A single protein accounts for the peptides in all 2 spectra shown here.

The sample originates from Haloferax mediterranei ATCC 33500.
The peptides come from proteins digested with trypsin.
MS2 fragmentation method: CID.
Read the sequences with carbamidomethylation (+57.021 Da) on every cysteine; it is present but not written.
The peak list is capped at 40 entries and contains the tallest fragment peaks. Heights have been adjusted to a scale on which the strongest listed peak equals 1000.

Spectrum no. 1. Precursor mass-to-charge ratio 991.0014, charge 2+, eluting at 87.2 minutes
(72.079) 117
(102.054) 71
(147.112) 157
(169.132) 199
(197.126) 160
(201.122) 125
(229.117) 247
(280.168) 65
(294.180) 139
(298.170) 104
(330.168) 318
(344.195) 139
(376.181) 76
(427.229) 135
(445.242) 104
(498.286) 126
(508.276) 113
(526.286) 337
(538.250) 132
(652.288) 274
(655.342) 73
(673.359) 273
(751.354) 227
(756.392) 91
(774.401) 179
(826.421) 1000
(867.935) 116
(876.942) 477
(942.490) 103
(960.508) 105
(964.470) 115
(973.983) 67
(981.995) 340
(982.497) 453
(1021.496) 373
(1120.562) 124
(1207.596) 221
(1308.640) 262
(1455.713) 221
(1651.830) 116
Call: VETPVFTSVGNVVNDEFK [almost certain]
Annotated peaks: 72.079 (immonium V) | 102.054 (immonium E) | 147.112 (y1) | 201.122 (a2) | 229.117 (b2) | 294.180 (y2) | 330.168 (b3) | 344.195 (internal PVF) | 427.229 (internal NVVN) | 445.242 (internal TPVF) | 508.276 (b5-H2O) | 526.286 (b5) | 538.250 (y4) | 652.288 (y5) | 655.342 (b6-H2O) | 673.359 (b6) | 751.354 (y6) | 756.392 (b7-H2O) | 774.401 (b7) | 826.421 (y15++) | 867.935 (y16-H2O++) | 876.942 (y16++) | 942.490 (b9-H2O) | 960.508 (b9) | 964.470 (y8) | 981.995 (prec-H2O++) | 982.497 (prec-NH3++) | 1021.496 (y9) | 1120.562 (y10) | 1207.596 (y11) | 1308.640 (y12) | 1455.713 (y13) | 1651.830 (y15)

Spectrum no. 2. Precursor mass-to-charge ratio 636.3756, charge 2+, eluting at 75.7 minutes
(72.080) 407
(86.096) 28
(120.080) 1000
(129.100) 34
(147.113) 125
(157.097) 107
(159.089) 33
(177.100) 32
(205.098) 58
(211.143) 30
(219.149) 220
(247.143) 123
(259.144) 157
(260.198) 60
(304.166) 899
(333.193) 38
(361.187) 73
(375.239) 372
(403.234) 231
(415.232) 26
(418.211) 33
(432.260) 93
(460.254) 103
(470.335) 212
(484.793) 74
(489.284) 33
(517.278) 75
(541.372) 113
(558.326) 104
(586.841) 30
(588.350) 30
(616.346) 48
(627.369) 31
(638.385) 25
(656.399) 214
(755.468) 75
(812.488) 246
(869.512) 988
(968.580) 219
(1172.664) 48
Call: VGFVGGVDAPLIK [almost certain]
Annotated peaks: 72.080 (immonium V) | 86.096 (immonium L/I) | 120.080 (immonium F) | 129.100 (a2) | 147.113 (y1) | 157.097 (b2) | 205.098 (internal GF) | 211.143 (internal PL) | 219.149 (internal FV-CO) | 247.143 (internal FV) | 260.198 (y2) | 304.166 (b3) | 361.187 (internal GFVG) | 375.239 (a4) | 403.234 (b4) | 432.260 (a5) | 460.254 (b5) | 470.335 (y4) | 484.793 (y10++) | 489.284 (a6) | 517.278 (b6) | 541.372 (y5) | 558.326 (y11++) | 586.841 (y12++) | 588.350 (a7) | 616.346 (b7) | 627.369 (prec-H2O++) | 638.385 (y6-H2O) | 656.399 (y6) | 755.468 (y7) | 812.488 (y8) | 869.512 (y9) | 968.580 (y10) | 1172.664 (y12)

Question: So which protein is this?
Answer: ABC transporter (HFX_1477, I3R4M5).

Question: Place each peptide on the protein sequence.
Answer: VGFVGGVDAPLIK (196-208), VETPVFTSVGNVVNDEFK (304-321).

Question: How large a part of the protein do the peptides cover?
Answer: 31 of its 374 residues (8%).